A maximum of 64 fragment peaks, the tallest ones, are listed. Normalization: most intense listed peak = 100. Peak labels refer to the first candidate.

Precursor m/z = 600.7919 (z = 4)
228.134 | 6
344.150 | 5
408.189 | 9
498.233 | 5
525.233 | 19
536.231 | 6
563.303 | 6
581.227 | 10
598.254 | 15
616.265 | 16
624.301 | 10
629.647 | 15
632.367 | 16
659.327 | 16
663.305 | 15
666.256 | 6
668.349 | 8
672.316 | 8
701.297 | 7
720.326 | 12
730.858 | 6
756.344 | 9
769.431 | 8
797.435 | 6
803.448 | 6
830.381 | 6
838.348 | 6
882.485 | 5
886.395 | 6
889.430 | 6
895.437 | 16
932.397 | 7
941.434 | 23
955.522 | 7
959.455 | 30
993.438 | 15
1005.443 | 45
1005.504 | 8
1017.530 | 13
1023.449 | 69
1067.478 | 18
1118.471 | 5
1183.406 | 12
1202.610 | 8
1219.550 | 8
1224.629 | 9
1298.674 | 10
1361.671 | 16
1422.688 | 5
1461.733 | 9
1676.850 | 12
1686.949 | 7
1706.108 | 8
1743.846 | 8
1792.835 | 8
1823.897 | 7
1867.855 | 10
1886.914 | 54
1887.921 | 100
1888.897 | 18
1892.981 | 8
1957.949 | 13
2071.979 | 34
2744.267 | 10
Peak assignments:
769.431  y6
955.522  y7
1224.629  y10
1361.671  y11
895.437  y15 2+
1886.914  y16
629.647  y16 3+
1957.949  y17
941.434  b17 2+
1005.504  b18 2+
1887.921  y16 M+1
Best match: VDIDAPDVDVHGPDWHLKM[Oxidation]PK
P(correct): 90%
Formula: C107H162N28O33S
Calculated monoisotopic mass: 2399.1580 Da
Mass error: -8.1 ppm
Bond coverage: 9 of 20
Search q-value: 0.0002

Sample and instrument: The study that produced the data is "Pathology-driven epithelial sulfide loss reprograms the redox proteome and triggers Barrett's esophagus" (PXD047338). Taxon: Homo sapiens. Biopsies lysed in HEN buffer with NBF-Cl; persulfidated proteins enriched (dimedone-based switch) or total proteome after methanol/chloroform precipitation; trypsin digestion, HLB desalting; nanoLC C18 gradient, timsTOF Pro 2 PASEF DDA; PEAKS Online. Sample conditions: material: esophageal biopsy. Protease for the digest: trypsin. The measurements were made on timsTOF Pro 2.